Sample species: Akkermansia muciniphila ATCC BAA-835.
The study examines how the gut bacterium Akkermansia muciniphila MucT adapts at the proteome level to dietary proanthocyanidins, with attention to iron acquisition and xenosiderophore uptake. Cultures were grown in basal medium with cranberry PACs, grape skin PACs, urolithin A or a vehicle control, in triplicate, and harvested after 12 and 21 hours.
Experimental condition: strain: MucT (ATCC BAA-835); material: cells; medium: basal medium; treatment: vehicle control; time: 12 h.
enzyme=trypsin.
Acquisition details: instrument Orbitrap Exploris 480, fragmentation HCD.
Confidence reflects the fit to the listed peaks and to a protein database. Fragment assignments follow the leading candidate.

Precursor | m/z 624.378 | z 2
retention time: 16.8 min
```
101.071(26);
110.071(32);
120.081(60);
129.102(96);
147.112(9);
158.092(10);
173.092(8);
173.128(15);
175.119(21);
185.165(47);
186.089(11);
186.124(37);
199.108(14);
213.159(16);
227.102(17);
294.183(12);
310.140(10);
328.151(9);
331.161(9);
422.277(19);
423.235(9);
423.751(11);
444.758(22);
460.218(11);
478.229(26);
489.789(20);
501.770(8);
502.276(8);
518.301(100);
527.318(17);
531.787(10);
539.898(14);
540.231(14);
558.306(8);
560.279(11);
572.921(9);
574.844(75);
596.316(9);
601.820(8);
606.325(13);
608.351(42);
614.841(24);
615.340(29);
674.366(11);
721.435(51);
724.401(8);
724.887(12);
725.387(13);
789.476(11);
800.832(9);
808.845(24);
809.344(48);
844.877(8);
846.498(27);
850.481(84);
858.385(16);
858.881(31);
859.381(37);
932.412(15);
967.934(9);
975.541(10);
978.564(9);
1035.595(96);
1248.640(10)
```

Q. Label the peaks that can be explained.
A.
518.301 y(9)++
1035.595 y(9)
850.481 y(7)
574.844 y(10)++
120.081 Imm-F
721.435 y(6)
185.165 a(2)
608.351 y(5)
186.124 GK internal
175.119 y(1)
489.789 y(8)++
527.318 b(5)
213.159 b(2)
158.092 y(1)-NH3
423.235 y(3)
978.564 y(8)

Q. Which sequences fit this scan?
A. VLGKELGKFTR (99%)

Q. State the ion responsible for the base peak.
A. m/z 518.301 is y(9)++: the last 9 residues (GKELGKFTR), charge 2+.

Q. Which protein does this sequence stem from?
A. DNA topoisomerase (Amuc_0898, B2UQJ6), residues 20 to 30.